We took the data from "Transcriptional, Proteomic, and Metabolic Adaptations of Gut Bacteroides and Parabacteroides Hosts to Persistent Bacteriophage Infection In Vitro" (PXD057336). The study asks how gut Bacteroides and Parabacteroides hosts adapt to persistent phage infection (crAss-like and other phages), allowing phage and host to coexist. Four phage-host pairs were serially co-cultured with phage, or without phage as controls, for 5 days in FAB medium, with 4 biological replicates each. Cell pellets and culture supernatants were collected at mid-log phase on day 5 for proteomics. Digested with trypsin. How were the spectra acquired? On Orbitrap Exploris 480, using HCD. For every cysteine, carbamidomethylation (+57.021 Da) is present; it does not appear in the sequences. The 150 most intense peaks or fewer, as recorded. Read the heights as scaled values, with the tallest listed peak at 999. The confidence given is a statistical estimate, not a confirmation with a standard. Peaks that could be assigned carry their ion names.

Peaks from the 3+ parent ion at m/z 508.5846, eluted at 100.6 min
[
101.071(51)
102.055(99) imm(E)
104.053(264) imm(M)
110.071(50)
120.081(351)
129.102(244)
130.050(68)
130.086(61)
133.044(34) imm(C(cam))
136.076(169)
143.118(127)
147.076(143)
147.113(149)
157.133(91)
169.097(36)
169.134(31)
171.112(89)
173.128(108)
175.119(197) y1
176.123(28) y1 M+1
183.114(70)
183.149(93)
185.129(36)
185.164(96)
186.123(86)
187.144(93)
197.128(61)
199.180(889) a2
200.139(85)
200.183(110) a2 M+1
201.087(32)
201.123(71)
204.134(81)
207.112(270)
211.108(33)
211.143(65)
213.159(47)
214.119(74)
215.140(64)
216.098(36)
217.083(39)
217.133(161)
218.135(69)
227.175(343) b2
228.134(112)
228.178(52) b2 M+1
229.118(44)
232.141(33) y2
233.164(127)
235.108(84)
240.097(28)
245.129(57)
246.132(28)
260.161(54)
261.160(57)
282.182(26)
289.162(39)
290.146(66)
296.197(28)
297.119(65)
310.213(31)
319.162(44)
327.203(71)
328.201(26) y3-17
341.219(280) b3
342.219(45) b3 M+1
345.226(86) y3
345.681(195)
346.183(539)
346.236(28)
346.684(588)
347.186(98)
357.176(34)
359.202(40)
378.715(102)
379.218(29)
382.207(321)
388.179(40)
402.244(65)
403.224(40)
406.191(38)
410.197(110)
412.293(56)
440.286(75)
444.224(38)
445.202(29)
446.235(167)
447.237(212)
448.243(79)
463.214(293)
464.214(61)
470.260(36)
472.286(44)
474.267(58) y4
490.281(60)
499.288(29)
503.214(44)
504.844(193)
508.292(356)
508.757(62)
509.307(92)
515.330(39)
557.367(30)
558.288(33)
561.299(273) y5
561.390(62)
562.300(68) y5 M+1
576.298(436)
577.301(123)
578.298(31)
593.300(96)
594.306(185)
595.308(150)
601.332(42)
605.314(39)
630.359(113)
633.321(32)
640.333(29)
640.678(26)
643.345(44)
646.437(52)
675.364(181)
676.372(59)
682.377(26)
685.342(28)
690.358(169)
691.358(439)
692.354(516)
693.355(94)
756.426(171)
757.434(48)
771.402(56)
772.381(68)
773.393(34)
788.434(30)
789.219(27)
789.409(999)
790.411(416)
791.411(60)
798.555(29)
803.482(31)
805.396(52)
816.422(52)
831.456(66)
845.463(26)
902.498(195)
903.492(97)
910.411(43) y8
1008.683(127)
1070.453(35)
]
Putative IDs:
- IINICSMMSELGR: 99%
Modifications: only the fixed ones; Backbone bonds with an ion: 8 of 12; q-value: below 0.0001; Neutral mass: 1522.732 Da
Further peaks fit a co-eluting peptide: IINVLGSDGK (2+), giving y1 147.11, y2 204.13, y3 319.16, y4 406.19, b4 440.29, y5 463.21, y6 576.30, y7 675.36, y8 789.41, y9 902.50